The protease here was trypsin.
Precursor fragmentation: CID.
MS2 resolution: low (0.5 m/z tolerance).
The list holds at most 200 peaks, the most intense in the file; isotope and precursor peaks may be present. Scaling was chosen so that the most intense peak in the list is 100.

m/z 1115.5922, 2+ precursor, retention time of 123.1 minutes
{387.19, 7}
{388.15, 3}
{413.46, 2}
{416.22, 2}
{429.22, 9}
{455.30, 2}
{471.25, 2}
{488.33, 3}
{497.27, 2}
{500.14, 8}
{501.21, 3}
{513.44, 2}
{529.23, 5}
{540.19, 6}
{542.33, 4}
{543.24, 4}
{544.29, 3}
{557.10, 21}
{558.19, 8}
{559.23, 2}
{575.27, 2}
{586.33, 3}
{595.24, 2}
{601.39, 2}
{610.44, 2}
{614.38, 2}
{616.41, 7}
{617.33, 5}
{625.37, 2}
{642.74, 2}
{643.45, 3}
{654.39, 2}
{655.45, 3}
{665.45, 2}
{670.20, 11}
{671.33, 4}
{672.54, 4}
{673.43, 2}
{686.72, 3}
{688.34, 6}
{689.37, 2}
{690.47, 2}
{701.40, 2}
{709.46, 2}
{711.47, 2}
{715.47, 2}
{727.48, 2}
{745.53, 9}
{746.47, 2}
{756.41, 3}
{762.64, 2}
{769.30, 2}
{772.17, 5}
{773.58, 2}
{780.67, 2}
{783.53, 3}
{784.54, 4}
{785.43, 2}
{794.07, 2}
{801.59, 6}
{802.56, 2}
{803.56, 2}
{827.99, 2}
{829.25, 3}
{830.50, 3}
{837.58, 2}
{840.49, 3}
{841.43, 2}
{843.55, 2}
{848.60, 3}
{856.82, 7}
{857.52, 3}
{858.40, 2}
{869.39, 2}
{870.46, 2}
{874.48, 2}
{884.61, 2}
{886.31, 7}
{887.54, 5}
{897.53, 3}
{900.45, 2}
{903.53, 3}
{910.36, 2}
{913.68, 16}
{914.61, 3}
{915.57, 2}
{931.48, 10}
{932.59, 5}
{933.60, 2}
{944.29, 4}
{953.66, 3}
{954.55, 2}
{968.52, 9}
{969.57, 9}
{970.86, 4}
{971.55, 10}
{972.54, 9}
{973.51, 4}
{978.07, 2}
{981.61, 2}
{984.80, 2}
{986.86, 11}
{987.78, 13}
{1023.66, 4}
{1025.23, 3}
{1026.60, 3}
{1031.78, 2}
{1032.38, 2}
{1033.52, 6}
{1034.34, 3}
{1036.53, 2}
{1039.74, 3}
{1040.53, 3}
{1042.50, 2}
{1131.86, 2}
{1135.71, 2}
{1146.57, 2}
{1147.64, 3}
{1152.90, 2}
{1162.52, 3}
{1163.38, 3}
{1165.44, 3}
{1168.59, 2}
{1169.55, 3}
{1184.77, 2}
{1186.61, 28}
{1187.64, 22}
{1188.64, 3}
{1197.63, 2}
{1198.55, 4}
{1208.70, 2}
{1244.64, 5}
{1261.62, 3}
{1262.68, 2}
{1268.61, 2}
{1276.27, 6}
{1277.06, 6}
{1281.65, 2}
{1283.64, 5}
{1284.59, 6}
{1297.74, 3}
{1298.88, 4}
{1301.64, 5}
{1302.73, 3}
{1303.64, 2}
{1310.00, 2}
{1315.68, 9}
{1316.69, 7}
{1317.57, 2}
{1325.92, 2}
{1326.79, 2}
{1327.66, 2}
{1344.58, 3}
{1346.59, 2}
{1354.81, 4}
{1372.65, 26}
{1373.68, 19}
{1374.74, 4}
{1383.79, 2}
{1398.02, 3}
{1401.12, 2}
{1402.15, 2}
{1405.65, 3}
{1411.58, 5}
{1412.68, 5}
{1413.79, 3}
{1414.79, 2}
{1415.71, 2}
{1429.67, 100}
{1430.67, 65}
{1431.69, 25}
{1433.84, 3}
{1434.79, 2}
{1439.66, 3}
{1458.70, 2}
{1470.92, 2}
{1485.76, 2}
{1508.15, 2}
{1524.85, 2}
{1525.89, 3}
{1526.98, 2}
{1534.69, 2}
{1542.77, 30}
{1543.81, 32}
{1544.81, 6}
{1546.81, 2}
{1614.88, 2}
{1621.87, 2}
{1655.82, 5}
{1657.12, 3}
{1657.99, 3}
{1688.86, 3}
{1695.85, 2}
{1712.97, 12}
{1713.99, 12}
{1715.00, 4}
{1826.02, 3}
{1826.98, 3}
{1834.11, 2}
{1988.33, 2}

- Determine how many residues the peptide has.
  20 amino acid residues.

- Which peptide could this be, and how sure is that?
  EQFLGLIGGESPAWEEALRK
Probability: 0.90

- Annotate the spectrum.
  616.41 = y5+, 745.53 = y6+, 931.48 = y7+, 1186.61 = y10+, 1315.68 = y11+, 1372.65 = y12+, 1429.67 = y13+, 1542.77 = y14+, 1655.82 = y15+, 1712.97 = y16+, 1826.02 = y17+, 913.68 = y17++, 986.86 = y18++, 575.27 = b5+, 688.34 = b6+, 1169.55 = y10-NH3+, 1412.68 = y13-NH3+, 1524.85 = y14-H2O+, 1695.85 = y16-NH3+, 387.19 = b3-H2O+, 500.14 = b4-H2O+, 670.20 = b6-H2O+, 840.49 = b8-H2O+, 897.53 = b9-H2O+, 1026.60 = b10-H2O+, 1281.65 = b13-H2O+, 830.50 = a8+, 689.37 = b6+ isotope, 746.47 = y6+ isotope, 932.59 = y7+ isotope, 1187.64 = y10+ isotope, 1316.69 = y11+ isotope, 1373.68 = y12+ isotope, 1413.79 = y13-NH3+ isotope, 1430.67 = y13+ isotope, 1543.81 = y14+ isotope, 1713.99 = y16+ isotope, 1826.98 = y17+ isotope

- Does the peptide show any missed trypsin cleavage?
  Yes, 1; the enzyme did not cut after R19.